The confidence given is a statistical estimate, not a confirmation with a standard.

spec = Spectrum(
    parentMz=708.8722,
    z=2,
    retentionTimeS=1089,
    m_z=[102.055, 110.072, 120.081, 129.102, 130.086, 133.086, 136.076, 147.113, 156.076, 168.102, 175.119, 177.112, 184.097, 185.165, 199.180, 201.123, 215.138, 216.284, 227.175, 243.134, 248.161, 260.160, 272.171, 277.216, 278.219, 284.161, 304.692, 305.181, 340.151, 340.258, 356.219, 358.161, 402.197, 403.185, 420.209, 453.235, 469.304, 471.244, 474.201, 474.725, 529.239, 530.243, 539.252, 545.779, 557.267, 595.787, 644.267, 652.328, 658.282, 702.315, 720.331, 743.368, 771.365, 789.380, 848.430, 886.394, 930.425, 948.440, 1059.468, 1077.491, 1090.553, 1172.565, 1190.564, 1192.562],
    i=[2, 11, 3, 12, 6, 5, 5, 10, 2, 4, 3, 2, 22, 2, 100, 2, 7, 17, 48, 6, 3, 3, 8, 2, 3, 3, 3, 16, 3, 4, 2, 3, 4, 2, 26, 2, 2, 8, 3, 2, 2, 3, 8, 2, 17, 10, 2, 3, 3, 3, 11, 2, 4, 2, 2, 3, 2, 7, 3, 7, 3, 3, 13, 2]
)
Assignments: 102.06 -> imm. E, 110.07 -> imm. H, 129.10 -> y1-H2O, 130.09 -> y1-NH3, 136.08 -> imm. Y, 147.11 -> y1, 199.18 -> a2, 215.14 -> internal-LE-CO, 227.18 -> b2, 243.13 -> internal-LE, 248.16 -> y2, 305.18 -> y3, 340.15 -> internal-EK(+100.02)-H2O, 340.26 -> b3, 356.22 -> internal-ILE, 358.16 -> internal-EK(+100.02), 402.20 -> y4-H2O, 403.19 -> y4-NH3, 420.21 -> y4, 453.24 -> internal-LEK(+100.02)-H2O, 469.30 -> b4, 471.24 -> internal-LEK(+100.02), 474.73 -> y7²⁺, 529.24 -> internal-K(+100.02)YH, 530.24 -> y8-H2O²⁺, 539.25 -> y8²⁺, 557.27 -> y5, 595.79 -> y9²⁺, 644.27 -> internal-K(+100.02)YHD, 652.33 -> y10²⁺, 658.28 -> internal-EK(+100.02)YH, 702.32 -> y6-H2O, 720.33 -> y6, 930.43 -> y7-H2O, 948.44 -> y7, 1059.47 -> y8-H2O, 1077.49 -> y8, 1172.57 -> y9-H2O, 1190.56 -> y9
Best candidate: LILEK(+100.02)YHDGTK, firm
PTMs: succinylation on K5
Bond coverage: 10 of 10
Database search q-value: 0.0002
Protein: 2',3'-cyclic-nucleotide 3'-phosphodiesterase (Cnp, P16330)
Position in protein: 69-79
Order not shown by the fragments: none

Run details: Biological source: Mus musculus. Experimental condition: strain: C57BL/6; material: brain tissue; treatment: sham (saline injection); time: 3 days after surgery; extract: succinyllysine-enriched peptides. The peptides result from digestion with trypsin. Precursors were fragmented using HCD; instrument: Q Exactive HF.